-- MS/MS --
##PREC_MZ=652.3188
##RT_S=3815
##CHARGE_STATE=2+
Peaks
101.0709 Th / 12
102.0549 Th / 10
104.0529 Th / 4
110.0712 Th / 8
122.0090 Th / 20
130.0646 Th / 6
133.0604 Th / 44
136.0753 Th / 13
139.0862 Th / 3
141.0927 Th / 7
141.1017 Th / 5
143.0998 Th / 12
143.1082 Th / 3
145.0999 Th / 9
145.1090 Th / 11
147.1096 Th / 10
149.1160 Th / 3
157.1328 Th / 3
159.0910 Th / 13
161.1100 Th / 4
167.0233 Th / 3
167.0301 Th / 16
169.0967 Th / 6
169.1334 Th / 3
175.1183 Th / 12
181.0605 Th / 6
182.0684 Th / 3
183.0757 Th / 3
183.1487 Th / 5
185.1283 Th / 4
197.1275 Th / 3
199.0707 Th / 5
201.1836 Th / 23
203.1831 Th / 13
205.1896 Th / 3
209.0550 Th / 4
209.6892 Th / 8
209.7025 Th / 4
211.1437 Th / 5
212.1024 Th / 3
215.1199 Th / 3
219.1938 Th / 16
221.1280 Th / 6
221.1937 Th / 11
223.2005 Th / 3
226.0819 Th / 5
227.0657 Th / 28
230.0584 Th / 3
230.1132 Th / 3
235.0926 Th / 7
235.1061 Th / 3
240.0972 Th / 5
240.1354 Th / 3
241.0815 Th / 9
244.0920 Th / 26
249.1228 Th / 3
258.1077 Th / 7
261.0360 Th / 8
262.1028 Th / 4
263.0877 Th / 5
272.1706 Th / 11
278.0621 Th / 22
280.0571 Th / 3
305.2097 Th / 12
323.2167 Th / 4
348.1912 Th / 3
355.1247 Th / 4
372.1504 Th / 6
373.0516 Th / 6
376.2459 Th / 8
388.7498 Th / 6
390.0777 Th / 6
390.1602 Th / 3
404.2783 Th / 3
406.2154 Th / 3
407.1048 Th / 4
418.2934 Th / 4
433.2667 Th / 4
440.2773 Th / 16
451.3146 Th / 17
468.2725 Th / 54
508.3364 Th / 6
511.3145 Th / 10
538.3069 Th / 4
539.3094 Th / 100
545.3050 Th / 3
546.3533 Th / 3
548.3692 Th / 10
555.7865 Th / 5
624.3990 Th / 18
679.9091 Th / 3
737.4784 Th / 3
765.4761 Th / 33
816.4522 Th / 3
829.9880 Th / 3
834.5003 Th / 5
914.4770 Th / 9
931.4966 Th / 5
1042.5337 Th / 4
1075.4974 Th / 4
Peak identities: 133.06 [y_1], 262.10 [y_2], 390.16 [y_3], 468.27 [b_1], 539.31 [b_2], 765.48 [b_4], 914.48 [b_5], 1042.53 [b_6], 244.09 [y_2-18], 372.15 [y_3-18], 440.28 [a_1], 511.31 [a_2], 624.40 [a_3], 737.48 [a_4], 407.10 [internal C[+45.9877]QE], 101.07 [immonium Q], 102.05 [immonium E], 136.08 [immonium Y], 305.21 [cleaved tag]
Putative IDs:
* [+304.2054]-YALIC[+45.9877]QEN - 0.80
* [+304.2054]-YAIIC[+45.9877]QEN - 0.15
Observed mass: 1302.623 Da

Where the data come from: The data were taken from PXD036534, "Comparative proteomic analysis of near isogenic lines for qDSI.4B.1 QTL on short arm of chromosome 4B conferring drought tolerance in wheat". Biological source: Triticum aestivum. Protein cleavage by trypsin. The instrument used was Q Exactive HF.